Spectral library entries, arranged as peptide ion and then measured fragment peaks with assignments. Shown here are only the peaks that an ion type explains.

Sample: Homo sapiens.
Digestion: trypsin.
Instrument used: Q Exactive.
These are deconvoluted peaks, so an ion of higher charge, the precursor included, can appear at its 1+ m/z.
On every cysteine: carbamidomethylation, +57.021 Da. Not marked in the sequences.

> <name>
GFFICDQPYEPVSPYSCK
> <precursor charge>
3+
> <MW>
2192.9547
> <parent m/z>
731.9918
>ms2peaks
205.098 : 13 "b2", 284.161 : 21 "internal-PVS"
307.143 : 73 "y2", 326.171 : 6 "internal-EPV"
348.154 : 8 "internal-SPY", 352.165 : 24 "b3"
390.165 : 31 "internal-PYE", 394.174 : 47 "y3"
404.123 : 21 "internal-CDQ", 517.207 : 6 "internal-ICDQ"
557.240 : 12 "y4", 654.291 : 100 "y5"
723.317 : 6 "y6-H2O", 741.321 : 89 "y6"
840.400 : 5 "y7", 937.444 : 98 "y8"
1048.480 : 9 "y9-H2O"
Probability correct: 0.99

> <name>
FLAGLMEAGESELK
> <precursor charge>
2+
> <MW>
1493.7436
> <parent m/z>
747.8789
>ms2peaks
183.076 : 1 "internal-EA-H2O", 185.129 : 2 "internal-LA"
187.071 : 6 "internal-GE", 189.087 : 1 "internal-ES-CO"
199.071 : 3 "internal-ES-H2O", 201.088 : 1 "internal-EA"
217.081 : 8 "internal-ES", 217.137 : 17 "internal-LM-CO"
233.095 : 2 "internal-ME-CO", 233.165 : 100 "a2"
242.150 : 25 "internal-LAG", 242.186 : 1 "y2-H2O"
243.132 : 1 "internal-EL", 245.131 : 10 "internal-LM"
260.197 : 19 "y2", 261.091 : 9 "internal-ME"
261.159 : 48 "b2", 332.126 : 7 "internal-MEA"
332.196 : 4 "b3", 361.224 : 4 "a4"
371.231 : 7 "y3-H2O", 373.191 : 3 "internal-AGLM"
389.216 : 9 "b4", 403.146 : 2 "internal-GESE"
474.311 : 5 "a5", 476.273 : 27 "y4"
502.303 : 1 "b5", 605.317 : 4 "y5"
662.337 : 30 "y6", 715.364 : 2 "y7-H2O"
733.375 : 42 "y7", 844.405 : 10 "y8-H2O"
862.415 : 31 "y8", 993.456 : 48 "y9"
1163.562 : 14 "y11", 1234.595 : 41 "y12"
Probability correct: 0.99

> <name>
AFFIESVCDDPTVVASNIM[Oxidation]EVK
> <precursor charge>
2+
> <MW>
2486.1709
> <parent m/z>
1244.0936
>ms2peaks
191.117 : 40 "a2", 219.112 : 60 "b2"
246.181 : 6 "y2", 312.156 : 12 "internal-IES-H2O"
330.167 : 7 "internal-IES", 347.138 : 6 "internal-SVC"
366.181 : 100 "b3", 391.091 : 29 "internal-CDD"
451.274 : 8 "a4", 458.262 : 18 "y4-CH4SO"
479.270 : 5 "b4", 522.260 : 18 "y4"
608.316 : 5 "b5", 635.348 : 10 "y5"
749.386 : 8 "y6", 772.420 : 25 "y7-CH4SO"
843.458 : 42 "y8-CH4SO", 907.460 : 35 "y8"
942.528 : 27 "y9-CH4SO", 1006.529 : 20 "y9"
1239.702 : 70 "y12-CH4SO", 1303.699 : 33 "y12"
1469.755 : 9 "y14-CH4SO"
Probability correct: 0.99